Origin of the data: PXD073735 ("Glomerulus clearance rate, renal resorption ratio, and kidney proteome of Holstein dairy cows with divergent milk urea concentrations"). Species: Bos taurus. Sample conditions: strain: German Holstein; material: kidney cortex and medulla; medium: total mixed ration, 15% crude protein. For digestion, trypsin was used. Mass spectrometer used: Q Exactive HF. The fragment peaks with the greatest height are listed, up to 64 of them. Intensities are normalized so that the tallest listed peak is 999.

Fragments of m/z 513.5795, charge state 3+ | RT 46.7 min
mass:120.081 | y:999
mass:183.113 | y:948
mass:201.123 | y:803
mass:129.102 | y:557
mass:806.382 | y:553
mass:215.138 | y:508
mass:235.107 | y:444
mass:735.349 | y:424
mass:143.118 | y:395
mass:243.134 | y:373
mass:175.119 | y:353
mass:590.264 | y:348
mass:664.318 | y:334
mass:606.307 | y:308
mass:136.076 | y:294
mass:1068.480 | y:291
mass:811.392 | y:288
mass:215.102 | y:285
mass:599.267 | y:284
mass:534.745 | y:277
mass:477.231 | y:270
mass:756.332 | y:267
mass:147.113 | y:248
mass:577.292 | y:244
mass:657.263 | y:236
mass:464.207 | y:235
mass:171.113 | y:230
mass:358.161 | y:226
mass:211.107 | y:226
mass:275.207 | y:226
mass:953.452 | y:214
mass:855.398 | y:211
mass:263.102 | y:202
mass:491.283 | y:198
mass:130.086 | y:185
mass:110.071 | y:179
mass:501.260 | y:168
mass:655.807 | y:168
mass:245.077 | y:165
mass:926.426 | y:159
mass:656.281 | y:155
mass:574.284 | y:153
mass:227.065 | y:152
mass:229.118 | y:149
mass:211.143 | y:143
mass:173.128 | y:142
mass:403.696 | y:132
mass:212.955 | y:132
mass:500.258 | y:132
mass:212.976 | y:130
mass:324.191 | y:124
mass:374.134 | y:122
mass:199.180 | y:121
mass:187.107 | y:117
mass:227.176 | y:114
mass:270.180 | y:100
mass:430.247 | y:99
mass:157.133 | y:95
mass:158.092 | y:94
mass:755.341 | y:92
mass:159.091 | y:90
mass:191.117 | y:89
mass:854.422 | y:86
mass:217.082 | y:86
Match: EVLEDFAEDSEKK
How sure: near certain
Other candidates: none close
Monoisotopic mass: 1537.7148 Da
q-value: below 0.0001
Measured neutral mass: 1537.717 Da
Residues the ladder does not order: E1-V2, S10-E11
Annotation: 120.081 = imm F, 129.102 = y1-18, 130.086 = y1-17, 147.113 = y1, 201.123 = a2, 211.107 = b2-18, 229.118 = b2, 275.207 = y2, 324.191 = b3-18, 358.161 = internal-LED, 403.696 = y7^2, 477.231 = y8^2, 491.283 = y4, 534.745 = y9^2, 590.264 = y10-18^2, 599.267 = y10^2, 606.307 = y5, 655.807 = y11^2, 735.349 = y6, 806.382 = y7, 953.452 = y8, 1068.480 = y9